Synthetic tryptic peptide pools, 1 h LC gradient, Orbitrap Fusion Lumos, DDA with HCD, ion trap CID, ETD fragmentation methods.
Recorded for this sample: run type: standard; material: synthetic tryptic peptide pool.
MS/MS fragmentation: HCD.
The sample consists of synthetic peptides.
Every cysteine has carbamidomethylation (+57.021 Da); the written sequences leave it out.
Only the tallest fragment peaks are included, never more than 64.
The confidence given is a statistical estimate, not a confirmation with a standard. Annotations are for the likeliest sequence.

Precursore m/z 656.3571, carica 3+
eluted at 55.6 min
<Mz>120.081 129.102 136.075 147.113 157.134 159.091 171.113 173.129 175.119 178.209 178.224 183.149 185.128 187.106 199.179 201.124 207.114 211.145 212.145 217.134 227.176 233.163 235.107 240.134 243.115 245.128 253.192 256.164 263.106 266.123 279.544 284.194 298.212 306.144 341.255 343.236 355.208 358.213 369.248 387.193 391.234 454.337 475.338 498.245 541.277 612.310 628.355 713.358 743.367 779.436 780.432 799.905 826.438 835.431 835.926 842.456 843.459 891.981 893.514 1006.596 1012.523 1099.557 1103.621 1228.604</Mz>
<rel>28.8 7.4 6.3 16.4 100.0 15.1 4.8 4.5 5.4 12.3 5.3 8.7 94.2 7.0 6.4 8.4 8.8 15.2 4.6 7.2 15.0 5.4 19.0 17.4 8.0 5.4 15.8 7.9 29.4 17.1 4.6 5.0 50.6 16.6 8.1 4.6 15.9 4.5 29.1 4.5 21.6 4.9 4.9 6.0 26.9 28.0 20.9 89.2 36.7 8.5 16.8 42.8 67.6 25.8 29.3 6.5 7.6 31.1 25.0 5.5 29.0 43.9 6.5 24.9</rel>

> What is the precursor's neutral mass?
1966.049 Da, i.e. (m/z − 1.00728) × 3.

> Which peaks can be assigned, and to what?
147.113 [y1], 355.208 [y3], 541.277 [y5], 612.310 [y6], 713.358 [y7], 826.438 [y8], 1012.523 [y9], 1099.557 [y10], 1228.604 [y11], 743.367 [y14++], 799.905 [y15++], 835.431 [y16++], 891.981 [y17++], 185.128 [b2], 298.212 [b3], 369.248 [b4], 129.102 [y1-H2O], 201.124 [y2-NH3], 498.245 [y9-NH3++], 157.134 [a2], 341.255 [a4], 171.113 [internal LG], 199.179 [internal LL-CO], 227.176 [internal LL], 387.193 [internal GSLE], 159.091 [immonium W], 835.926 [y16++ M+1]

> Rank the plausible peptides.
ALLALGSLESWITAGEHAK
Posterior probability: 99%
Close rivals: -

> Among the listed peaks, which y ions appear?
y1, y3, y5, y6, y7, y8, y9, y10, y11, y14, y15, y16 and y17.

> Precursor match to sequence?
Computed m/z 656.3581, giving -1.5 ppm error.